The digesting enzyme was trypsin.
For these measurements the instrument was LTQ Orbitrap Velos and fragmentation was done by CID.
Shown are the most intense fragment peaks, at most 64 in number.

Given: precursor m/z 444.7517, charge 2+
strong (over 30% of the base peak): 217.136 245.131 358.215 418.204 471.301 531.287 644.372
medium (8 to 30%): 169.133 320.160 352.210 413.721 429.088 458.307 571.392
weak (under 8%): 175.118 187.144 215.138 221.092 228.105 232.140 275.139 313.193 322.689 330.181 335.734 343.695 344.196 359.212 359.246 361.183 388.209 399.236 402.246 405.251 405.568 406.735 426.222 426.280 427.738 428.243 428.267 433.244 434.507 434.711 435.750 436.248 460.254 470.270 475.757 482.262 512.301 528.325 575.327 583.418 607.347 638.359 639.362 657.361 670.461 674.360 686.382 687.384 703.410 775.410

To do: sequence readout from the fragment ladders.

The precursor m/z of 444.7517 at charge 2+ translates to a neutral mass of 887.489 Da.

y ladder, read from the C-terminal end, beginning with water plus a proton (19.018):
y1 175.118: +156.100 = R
y2 232.140: +57.022 = G
y3 361.183: +129.043 = E
y4 418.204: +57.021 = G
y5 531.287: +113.083 = L/I
y6 644.372: +113.085 = L/I
y7 775.410: +131.038 = M
Final y -> MH+: 113.09 = L/I

The b series is read from the N-terminus and starts from a proton (1.007):
b2 245.131: +244.124 = a gap that fits F + P, or L/I + M (order open)
b3 358.215: +113.084 = L/I
b4 471.301: +113.086 = L/I
b5 528.325: +57.024 = G
b6 657.361: +129.036 = E
Step from the final b ion to the whole peptide (MH+ - H2O): 213.12 = a gap that fits G + R, or N + V (order open)

The matching sequence is IMLLGEGR, which has a calculated mass of 887.490 Da. Telling L from I takes more than these masses.

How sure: 0.99
Interpreted peaks: y1 (175.12), a2 (217.14), y2 (232.14), b2 (245.13), y6^2+ (322.69), b3 (358.22), y3 (361.18), y7^2+ (388.21), y4 (418.20), parent-H2O^2+ (435.75), b4 (471.30), b5 (528.33), y5 (531.29), y6 (644.37), b6 (657.36), y7 (775.41)